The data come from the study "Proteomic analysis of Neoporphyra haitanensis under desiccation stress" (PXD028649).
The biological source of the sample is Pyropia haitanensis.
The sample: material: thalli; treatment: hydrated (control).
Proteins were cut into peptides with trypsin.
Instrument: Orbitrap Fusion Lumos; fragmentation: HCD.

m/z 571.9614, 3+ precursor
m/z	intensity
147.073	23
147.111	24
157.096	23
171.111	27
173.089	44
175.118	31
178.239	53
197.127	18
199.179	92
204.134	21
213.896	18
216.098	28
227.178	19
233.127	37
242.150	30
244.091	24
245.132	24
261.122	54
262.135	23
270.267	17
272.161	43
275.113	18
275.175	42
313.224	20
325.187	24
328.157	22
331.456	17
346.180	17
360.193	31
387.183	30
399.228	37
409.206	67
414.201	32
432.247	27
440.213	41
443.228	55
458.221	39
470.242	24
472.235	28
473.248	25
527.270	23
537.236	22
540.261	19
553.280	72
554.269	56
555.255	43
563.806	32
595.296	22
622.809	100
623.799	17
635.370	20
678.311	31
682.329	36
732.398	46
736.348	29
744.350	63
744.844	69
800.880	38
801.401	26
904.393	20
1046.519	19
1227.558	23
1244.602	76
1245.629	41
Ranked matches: no peptide assigned